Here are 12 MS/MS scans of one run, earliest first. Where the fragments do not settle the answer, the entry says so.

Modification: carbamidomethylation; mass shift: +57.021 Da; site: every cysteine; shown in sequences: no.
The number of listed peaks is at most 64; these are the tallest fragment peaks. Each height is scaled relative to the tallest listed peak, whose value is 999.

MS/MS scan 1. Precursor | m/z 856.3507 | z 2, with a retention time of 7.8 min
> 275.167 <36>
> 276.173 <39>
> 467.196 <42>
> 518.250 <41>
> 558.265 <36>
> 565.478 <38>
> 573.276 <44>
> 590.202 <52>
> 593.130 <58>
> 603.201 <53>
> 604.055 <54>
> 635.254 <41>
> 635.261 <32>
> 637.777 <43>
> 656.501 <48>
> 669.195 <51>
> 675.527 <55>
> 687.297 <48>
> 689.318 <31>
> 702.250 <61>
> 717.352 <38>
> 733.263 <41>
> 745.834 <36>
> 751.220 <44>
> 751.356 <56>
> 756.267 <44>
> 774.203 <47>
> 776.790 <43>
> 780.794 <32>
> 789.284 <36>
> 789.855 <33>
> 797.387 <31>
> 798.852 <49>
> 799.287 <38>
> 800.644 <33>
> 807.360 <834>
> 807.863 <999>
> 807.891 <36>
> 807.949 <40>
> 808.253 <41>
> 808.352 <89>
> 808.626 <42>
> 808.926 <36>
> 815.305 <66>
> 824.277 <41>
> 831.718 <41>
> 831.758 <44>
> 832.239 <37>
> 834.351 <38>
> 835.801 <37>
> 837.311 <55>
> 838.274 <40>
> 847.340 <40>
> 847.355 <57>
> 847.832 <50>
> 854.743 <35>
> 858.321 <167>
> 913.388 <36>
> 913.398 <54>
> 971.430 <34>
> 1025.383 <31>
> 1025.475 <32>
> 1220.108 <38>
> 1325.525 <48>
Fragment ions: y2 +QK 275.167; y4 +QD 518.250; y7 +GGS(ph) 799.287; y9 +PE 1025.383; b5 558.265; b6 +E 687.297; b8 +PE 913.398; parent-H3PO4 2+ 807.360; parent-H2O 2+ 847.340; parent-NH3 2+ 847.832; parent-H3PO4 2+ isotope 807.863
Suggested sequence: DTQRGEPEGGS(ph)QDQK
Match probability: 0.90
Close rivals: none in contention
Matched intensity: 48%
Observed mass: 1710.687 Da

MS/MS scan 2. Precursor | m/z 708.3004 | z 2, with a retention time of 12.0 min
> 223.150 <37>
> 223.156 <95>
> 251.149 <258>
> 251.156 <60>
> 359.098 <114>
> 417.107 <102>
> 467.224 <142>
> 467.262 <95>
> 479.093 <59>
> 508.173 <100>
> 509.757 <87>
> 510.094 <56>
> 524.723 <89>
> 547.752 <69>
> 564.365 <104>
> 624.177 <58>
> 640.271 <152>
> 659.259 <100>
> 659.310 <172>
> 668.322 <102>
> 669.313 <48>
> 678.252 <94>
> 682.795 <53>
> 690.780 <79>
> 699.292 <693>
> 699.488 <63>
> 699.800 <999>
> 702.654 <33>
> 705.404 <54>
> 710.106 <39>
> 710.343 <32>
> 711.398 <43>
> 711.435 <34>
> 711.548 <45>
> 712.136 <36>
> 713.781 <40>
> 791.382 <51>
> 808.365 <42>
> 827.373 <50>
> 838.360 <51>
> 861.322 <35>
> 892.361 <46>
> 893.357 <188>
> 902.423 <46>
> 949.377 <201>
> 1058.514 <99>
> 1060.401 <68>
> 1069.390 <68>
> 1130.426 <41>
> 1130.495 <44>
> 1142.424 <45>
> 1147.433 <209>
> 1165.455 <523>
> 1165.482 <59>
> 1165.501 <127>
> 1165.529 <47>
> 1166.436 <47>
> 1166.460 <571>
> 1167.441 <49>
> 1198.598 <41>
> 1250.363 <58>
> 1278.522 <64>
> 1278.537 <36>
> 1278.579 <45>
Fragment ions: y7 892.361; y8 +G 949.377; y10 +SE 1165.455; y11 +L 1278.537; b2 +HL 251.149; b4 +SE 467.224; b9 1069.390; y5-H2O 659.259; y9-H2O 1060.401; y10-H2O 1147.433; b8-H2O 808.365; a2 223.156; parent-H3PO4 2+ 659.310; parent-H2O 2+ 699.292; parent-NH3 2+ 699.800
Suggested sequence: HLSEGTNSY(ph)ATR
Match probability: 0.90
Close rivals: none in contention
Matched intensity: 49%
Observed mass: 1414.586 Da

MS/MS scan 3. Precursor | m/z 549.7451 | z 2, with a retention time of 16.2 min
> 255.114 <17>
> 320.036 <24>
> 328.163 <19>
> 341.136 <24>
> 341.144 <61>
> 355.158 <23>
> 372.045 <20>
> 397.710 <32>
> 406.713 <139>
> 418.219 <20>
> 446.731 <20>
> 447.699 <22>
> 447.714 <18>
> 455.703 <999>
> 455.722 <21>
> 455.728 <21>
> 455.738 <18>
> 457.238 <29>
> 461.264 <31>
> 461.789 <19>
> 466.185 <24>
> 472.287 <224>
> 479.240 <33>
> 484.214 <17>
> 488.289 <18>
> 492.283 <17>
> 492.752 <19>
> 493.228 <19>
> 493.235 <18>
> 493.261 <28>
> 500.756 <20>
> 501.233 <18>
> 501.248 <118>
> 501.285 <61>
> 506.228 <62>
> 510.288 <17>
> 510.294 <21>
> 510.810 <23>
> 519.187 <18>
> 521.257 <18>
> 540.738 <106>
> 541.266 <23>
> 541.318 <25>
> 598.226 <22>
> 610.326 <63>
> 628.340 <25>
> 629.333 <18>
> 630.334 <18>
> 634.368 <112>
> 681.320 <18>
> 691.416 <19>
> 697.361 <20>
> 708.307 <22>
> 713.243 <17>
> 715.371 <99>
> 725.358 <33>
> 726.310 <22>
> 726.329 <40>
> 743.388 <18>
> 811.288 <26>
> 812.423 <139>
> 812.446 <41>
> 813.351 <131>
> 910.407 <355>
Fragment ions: y4 472.287; y6 +SS(ph) 726.310; y7 +S 813.351; y8 +P 910.407; y8 2+ 455.703; y9 2+ +T 506.228; b8 811.288; y5-H3PO4 541.318; y6-H3PO4 628.340; y6-H2O 708.307; y7-H3PO4 715.371; y8-H3PO4 812.423; y8-H3PO4 2+ 406.713; y9-H3PO4 2+ 457.238; b4-H2O 355.158; parent-H3PO4 2+ 500.756; parent-H2O 2+ 540.738
Suggested sequence: STPSSS(ph)PSLR
Match probability: 0.85
Close rivals: STPSS(ph)SPSLR (confidence 0.15)
The site of the modification is ambiguous.
Matched intensity: 65%
Observed mass: 1097.476 Da

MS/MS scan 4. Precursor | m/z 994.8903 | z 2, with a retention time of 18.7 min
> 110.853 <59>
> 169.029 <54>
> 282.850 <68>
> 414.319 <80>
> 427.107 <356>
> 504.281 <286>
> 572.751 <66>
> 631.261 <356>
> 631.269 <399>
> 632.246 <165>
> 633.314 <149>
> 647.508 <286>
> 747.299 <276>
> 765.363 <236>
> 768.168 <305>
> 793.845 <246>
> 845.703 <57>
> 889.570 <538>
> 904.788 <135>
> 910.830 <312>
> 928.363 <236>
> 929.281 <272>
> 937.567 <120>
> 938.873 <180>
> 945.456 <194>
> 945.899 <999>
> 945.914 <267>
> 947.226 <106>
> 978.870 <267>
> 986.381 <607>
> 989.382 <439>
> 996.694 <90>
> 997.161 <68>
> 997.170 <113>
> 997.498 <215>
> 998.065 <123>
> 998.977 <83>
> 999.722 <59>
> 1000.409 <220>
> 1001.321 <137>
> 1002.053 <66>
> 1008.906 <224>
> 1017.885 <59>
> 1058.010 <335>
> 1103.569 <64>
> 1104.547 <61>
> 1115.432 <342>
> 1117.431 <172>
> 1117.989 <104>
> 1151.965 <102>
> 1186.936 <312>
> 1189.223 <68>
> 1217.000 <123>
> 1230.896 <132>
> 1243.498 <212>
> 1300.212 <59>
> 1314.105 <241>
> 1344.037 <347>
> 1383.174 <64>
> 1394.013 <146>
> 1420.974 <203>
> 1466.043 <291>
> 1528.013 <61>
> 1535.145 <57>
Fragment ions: y4 504.281; y5 +E 633.314; y8 +AS(ph)E 1000.409; y9 +D 1115.432; y11 +GA 1243.498; b5 631.269; b9 989.382; y16-H2O 2+ 928.363; parent-H3PO4 2+ 945.899; parent-NH3 2+ 986.381
Suggested sequence: DTREEDGADAS(ph)EEDLTR
Match probability: 0.90
Close rivals: none in contention
Matched intensity: 30%
Observed mass: 1987.766 Da

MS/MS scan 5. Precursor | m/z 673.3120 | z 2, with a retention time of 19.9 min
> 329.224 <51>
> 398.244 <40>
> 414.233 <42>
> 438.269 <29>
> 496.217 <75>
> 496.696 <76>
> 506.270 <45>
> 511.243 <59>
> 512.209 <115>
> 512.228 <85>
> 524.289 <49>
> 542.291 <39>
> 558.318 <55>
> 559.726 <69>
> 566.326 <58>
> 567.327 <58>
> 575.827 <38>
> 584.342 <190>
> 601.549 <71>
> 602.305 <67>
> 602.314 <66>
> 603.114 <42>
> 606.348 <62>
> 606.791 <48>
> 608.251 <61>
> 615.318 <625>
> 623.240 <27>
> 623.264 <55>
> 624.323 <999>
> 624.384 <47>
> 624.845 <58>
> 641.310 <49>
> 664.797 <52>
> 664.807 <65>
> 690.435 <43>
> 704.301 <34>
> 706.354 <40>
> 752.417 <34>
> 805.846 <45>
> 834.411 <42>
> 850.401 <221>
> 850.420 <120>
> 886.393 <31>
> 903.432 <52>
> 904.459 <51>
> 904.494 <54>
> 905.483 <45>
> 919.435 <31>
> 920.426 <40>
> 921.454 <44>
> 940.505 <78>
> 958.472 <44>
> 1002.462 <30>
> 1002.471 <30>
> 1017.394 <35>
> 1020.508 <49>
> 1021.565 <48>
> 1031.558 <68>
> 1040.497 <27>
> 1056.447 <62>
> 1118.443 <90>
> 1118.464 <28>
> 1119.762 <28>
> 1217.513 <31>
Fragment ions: y4 512.209; y7 +PLQ 850.401; y8 +S(ph) 1017.394; y9 +T 1118.443; y9 2+ 559.726; y10 +V 1217.513; b3 +KVT 329.224; b4 +S(ph) 496.217; b6 +PL 706.354; b7 +Q 834.411; y4-H3PO4 414.233; y5-H3PO4 542.291; y5-NH3 623.240; y7-H3PO4 752.417; y8-H3PO4 919.435; b4-H3PO4 398.244; b8-H3PO4 903.432; parent-H3PO4 2+ 624.323; parent-NH3 2+ 664.797; int PLQS(ph)PT 704.301
Suggested sequence: KVTS(ph)PLQS(ph)PTK
Match probability: 0.70
Close rivals: KVTS(ph)PLQSPT(ph)K (confidence 0.30)
The site of the modification is ambiguous.
Observed mass: 1344.609 Da

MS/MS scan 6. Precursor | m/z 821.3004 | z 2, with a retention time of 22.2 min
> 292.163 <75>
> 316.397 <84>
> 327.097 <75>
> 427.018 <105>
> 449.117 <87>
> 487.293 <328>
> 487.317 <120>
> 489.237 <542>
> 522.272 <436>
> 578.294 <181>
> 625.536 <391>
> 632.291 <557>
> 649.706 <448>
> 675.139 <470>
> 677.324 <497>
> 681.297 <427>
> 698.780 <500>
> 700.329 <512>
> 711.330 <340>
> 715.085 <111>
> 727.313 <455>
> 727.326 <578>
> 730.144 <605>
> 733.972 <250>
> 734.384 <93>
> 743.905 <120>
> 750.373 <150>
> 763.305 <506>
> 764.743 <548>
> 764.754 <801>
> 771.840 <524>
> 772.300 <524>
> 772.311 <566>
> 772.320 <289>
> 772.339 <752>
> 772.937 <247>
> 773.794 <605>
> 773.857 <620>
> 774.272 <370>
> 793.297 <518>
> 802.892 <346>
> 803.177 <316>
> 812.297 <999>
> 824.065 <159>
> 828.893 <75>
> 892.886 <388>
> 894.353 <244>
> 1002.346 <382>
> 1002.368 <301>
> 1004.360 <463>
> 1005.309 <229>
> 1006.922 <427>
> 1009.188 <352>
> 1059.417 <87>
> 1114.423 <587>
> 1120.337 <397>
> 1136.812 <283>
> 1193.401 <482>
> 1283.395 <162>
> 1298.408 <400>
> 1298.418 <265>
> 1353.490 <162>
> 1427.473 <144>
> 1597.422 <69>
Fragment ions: y4 522.272; y10 1298.418; y10 2+ 649.706; y11 +E 1427.473; y12 2+ +T 764.754; b8 1005.309; b9 +D 1120.337; parent-H3PO4 2+ 772.311; parent-H2O 2+ 812.297
Suggested sequence: LTESCCS(ph)SDAFER
Match probability: 0.45
Close rivals: LTESCCSS(ph)DAFER (confidence 0.35); LTES(ph)CCSSDAFER (confidence 0.10)
The site of the modification is ambiguous.
Observed mass: 1640.586 Da

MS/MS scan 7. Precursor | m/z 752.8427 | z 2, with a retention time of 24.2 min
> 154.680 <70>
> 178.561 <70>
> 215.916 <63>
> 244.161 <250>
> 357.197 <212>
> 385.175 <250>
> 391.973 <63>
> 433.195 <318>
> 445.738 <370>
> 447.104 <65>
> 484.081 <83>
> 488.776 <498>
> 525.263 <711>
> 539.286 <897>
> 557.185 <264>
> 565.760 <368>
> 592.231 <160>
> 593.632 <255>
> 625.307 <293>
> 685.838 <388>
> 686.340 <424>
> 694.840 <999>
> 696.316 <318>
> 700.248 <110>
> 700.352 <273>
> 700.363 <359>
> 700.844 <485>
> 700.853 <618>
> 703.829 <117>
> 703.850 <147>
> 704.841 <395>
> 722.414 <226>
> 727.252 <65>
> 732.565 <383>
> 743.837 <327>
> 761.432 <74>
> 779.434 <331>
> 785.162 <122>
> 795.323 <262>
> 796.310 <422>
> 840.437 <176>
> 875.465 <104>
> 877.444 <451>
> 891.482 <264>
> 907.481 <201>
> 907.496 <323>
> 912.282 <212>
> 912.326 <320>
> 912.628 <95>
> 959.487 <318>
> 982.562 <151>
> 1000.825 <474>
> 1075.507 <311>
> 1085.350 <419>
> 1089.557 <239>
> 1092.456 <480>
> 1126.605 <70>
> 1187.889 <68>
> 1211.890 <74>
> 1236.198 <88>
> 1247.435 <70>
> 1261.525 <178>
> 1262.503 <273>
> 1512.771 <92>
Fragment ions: y2 +PK 244.161; y6 722.414; y7 +G 779.434; y8 +Q 907.496; y12 2+ 696.316; b8 912.282; b11 +LVH 1261.525; y7-H2O 761.432; y8-NH3 2+ 445.738; y10-H3PO4 2+ 539.286; parent-H3PO4 2+ 703.850; parent-H2O 2+ 743.837
Suggested sequence: (ac)-ATDTS(ph)QGELVHPK
Match probability: 0.65
Close rivals: (ac)-ATDT(ph)SQGELVHPK (confidence 0.30)
The site of the modification is ambiguous.
Observed mass: 1503.671 Da

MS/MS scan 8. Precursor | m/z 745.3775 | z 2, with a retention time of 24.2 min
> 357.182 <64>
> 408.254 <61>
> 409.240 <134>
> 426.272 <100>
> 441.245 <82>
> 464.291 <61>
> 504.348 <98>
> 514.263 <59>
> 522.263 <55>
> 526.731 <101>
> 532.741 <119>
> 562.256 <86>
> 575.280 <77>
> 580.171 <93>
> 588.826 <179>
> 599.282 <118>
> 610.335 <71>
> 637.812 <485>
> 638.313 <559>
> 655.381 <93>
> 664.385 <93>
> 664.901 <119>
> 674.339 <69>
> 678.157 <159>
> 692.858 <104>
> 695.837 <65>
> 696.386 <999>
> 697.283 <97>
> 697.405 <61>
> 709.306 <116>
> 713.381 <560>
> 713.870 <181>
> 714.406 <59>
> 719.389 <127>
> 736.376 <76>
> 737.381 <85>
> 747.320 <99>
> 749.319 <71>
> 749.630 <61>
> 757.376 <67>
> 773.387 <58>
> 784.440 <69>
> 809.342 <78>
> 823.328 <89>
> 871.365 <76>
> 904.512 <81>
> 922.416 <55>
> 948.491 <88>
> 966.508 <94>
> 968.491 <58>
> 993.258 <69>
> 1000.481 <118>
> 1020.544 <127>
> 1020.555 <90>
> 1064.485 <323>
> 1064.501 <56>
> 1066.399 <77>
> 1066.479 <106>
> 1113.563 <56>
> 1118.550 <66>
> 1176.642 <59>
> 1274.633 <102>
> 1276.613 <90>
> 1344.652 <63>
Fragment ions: y9 1064.485; y9 2+ 532.741; y11 +PI 1274.633; y11 2+ 637.812; b4 426.272; b10 1118.550; y4-H3PO4 441.245; y9-H3PO4 966.508; y9-CH4SO 1000.481; y11-H3PO4 1176.642; y11-H3PO4 2+ 588.826; y12-H2O 2+ 692.858; b4-H2O 408.254; b4-NH3 409.240; b10-H3PO4 1020.555; b11-H2O 2+ 599.282; parent-H3PO4 2+ 696.386; parent-CH4SO 2+ 713.381; parent-H2O 2+ 736.376; y11 2+ isotope 638.313
Suggested sequence: SKPIPIM(ox)PAS(ph)PQK
Match probability: 0.90
Close rivals: none in contention
Matched intensity: 55%
Observed mass: 1488.740 Da

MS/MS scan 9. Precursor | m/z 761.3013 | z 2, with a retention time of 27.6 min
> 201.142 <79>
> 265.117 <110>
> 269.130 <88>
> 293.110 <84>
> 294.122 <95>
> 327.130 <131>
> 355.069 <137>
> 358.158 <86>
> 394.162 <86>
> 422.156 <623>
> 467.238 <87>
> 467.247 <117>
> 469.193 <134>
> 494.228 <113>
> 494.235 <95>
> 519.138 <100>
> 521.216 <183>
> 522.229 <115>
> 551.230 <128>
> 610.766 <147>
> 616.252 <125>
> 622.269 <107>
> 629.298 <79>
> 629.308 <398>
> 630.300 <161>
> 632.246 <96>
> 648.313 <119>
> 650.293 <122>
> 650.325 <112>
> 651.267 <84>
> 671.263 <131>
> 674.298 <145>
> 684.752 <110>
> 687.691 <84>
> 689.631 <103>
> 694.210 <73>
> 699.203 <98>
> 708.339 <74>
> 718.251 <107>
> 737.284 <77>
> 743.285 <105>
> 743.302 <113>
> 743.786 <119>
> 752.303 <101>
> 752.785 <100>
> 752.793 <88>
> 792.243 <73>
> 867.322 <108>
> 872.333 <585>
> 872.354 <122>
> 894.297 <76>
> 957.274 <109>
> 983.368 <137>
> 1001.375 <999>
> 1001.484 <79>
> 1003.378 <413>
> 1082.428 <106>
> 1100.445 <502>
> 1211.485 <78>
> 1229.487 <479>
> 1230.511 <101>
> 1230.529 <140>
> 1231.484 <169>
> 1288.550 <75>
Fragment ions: y4 629.308; y5 +Y(ph) 872.333; y6 +E 1001.375; y7 +V 1100.445; y8 +E 1229.487; b2 +YE 293.110; b3 +E 422.156; y6-H2O 983.368; y7-H2O 1082.428; y8-H2O 1211.485; a2 265.117; a3 394.162; parent-NH3 2+ 752.785; int EEV 358.158; int EY(ph)YY 699.203
Suggested sequence: YEEVEY(ph)YYQR
Match probability: 0.85
Close rivals: YEEVEYYY(ph)QR (confidence 0.05)
The site of the modification is ambiguous.
Matched intensity: 44%
Observed mass: 1520.588 Da

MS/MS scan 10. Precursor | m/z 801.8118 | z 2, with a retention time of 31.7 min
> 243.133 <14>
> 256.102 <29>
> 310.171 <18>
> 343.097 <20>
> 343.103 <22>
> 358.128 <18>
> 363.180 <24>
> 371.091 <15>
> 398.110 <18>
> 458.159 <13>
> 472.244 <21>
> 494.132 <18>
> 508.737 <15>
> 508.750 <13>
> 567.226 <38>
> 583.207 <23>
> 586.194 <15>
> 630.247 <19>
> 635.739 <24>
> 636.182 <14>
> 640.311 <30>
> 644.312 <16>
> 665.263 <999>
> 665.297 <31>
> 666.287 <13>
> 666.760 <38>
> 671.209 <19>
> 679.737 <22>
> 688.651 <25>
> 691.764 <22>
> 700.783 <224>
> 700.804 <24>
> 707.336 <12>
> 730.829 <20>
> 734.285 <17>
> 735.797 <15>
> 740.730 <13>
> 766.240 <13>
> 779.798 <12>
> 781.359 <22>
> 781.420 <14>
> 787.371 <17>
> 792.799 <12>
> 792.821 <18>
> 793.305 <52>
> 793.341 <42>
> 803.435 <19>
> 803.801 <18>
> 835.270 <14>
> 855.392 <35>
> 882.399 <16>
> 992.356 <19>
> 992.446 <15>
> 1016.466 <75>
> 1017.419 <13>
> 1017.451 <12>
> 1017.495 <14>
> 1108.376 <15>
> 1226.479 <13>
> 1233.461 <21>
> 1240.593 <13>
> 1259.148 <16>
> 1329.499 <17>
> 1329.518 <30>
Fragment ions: y5 640.311; y10 1329.518; y10 2+ 665.263; y11 2+ +A 700.783; b6 671.209; parent-H2O 2+ 792.799; parent-NH3 2+ 793.305; int PY(ph)G 398.110
Suggested sequence: DSAPY(ph)GEYGSWYK
Match probability: 0.85
Close rivals: none in contention
Matched intensity: 55%
Observed mass: 1601.609 Da

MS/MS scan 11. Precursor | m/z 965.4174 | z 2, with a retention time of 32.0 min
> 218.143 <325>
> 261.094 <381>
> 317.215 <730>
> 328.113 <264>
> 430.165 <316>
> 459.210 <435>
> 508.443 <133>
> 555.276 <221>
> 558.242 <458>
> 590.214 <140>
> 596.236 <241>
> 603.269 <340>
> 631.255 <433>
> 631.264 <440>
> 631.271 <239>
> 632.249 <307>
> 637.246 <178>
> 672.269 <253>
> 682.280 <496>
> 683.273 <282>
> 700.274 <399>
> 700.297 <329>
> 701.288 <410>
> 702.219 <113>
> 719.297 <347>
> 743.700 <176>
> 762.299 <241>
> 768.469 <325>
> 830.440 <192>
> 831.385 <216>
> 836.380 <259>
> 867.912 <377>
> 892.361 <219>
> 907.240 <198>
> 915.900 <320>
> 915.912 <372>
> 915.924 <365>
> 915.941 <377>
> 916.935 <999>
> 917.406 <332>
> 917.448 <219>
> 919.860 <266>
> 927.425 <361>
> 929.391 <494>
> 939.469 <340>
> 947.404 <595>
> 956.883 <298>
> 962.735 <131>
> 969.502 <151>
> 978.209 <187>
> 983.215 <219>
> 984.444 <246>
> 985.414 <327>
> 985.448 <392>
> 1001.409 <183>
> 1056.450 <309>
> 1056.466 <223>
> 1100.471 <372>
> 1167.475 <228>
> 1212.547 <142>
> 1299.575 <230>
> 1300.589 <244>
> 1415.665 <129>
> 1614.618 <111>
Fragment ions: y3 +VAK 317.215; y9 927.425; y10 +G 984.444; y12 +LD 1212.547; y13 +S 1299.575; y17 2+ 836.380; b6 631.255; b8 +SL 831.385; b7-H2O 700.274; b10-H2O 985.414; b11-H2O 1056.450; y13 isotope 1300.589
Suggested sequence: EEDGSLSLDGADS(ph)TGVVAK
Match probability: 0.55
Close rivals: EEDGSLSLDGADST(ph)GVVAK (confidence 0.30)
The site of the modification is ambiguous.
Observed mass: 1928.820 Da

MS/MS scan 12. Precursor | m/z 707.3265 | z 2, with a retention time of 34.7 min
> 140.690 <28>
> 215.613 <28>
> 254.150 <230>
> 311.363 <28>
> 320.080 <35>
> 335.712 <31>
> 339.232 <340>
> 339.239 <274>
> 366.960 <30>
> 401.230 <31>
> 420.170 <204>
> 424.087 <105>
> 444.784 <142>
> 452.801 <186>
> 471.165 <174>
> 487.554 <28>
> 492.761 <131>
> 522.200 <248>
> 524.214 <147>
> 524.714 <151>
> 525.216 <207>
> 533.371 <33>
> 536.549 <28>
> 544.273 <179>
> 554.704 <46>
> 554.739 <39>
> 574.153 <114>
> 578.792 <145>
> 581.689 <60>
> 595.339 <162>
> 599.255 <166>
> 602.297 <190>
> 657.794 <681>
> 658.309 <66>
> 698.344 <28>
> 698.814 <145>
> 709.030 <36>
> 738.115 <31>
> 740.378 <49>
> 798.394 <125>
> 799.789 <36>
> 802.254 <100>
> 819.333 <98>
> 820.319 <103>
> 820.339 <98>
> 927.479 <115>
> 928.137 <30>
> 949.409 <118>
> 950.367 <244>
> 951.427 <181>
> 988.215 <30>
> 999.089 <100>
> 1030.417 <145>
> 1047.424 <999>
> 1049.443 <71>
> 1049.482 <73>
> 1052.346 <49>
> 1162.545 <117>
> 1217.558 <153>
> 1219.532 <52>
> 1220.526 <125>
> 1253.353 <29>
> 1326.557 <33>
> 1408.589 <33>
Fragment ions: y6 819.333; y7 +M 950.367; y8 +P 1047.424; y8 2+ 524.214; y11 2+ +PGL 657.794; b3 +VPG 254.150; y4-H2O 599.255; parent-NH3 2+ 698.814; int QY(ph)V 471.165; int SDQY(ph) 574.153; int PMSDQY(ph) 802.254; y8 2+ isotope 524.714; y6 isotope 820.339
Suggested sequence: VPGLPMSDQY(ph)VK
Match probability: 0.90
Close rivals: none in contention
Matched intensity: 41%
Observed mass: 1412.638 Da

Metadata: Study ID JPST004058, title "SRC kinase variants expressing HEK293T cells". Source species: Homo sapiens. Recorded for this sample: strain: HEK293T; material: cell lysate; extract: TiO2 phosphopeptide enrichment. The enzyme used for digestion was trypsin.